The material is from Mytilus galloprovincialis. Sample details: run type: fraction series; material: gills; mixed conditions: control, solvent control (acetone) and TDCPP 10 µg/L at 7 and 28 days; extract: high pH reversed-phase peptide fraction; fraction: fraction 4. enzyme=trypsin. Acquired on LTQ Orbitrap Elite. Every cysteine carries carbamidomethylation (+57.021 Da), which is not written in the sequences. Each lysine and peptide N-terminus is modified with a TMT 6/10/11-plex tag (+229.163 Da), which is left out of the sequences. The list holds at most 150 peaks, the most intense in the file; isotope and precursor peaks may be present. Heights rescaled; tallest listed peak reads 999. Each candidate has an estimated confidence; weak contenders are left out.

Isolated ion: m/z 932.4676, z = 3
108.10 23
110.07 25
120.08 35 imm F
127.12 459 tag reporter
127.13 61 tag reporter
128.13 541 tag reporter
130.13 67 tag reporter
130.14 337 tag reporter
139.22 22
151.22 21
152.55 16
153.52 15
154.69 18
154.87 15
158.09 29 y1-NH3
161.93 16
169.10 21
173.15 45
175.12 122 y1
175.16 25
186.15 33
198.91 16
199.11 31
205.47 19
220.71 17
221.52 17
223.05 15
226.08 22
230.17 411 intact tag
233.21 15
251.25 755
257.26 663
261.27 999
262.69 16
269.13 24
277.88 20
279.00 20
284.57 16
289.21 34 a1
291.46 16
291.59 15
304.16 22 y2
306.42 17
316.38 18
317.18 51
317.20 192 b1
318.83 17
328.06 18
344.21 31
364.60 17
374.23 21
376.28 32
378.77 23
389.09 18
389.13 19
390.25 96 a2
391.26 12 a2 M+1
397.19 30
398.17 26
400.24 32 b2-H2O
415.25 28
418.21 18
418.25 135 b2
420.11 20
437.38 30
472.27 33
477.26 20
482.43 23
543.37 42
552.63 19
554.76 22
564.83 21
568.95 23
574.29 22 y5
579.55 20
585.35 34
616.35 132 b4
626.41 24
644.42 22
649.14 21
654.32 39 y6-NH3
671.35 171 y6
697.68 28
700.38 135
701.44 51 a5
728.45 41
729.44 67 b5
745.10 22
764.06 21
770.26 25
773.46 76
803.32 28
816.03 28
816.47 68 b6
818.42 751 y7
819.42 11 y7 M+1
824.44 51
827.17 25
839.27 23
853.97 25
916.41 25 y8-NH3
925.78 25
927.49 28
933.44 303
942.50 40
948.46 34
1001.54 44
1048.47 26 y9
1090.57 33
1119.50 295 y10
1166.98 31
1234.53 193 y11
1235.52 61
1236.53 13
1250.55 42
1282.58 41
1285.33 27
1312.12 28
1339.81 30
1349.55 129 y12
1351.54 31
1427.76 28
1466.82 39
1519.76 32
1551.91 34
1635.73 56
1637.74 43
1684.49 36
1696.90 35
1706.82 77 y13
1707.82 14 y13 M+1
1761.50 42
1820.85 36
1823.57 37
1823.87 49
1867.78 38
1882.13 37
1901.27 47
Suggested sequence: STPTISWSKDDADDFPAAQER 0.99
Chemical formula: C116[13C]8H189N29[15N]2O42; Theoretical neutral mass: 2794.3815 Da; Intensity explained: 45%; Bonds covered: 15 of 20; Protein: Ig-like domain-containing protein (MGAL_10B037132, A0A8B6DZ33); Organism: Mytilus galloprovincialis; Neutral mass: 2794.381 Da